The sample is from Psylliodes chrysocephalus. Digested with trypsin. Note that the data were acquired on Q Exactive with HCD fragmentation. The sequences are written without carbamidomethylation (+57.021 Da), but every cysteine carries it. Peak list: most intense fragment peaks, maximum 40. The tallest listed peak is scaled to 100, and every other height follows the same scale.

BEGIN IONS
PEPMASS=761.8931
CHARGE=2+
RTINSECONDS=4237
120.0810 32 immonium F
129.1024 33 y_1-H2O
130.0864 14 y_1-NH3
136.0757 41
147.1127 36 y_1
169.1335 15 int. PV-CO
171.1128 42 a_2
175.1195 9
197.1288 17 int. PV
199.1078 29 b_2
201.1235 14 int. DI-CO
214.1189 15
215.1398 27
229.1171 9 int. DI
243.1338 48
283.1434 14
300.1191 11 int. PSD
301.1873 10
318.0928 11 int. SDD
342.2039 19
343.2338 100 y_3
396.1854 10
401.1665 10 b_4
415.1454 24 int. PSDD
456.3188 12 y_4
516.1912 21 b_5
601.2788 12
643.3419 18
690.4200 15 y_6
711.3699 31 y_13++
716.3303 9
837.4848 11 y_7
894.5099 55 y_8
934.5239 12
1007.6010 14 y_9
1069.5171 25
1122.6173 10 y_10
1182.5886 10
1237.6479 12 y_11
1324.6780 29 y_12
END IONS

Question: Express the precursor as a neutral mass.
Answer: 1521.772 Da. Working: subtract the proton mass 1.00728 from the m/z, then multiply by 2.

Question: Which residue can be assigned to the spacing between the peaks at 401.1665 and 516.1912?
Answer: The separation is 115.0247, consistent with aspartate (D) at residue mass 115.0269.

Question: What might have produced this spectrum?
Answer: TPSDDIGFSFLPVK
Confidence: 99%
Other contenders: none

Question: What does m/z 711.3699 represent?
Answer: The ion at m/z 711.3699 is y_13++, corresponding to the last 13 residues (PSDDIGFSFLPVK), charge 2+.

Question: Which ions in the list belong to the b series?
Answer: b2, b4 and b5.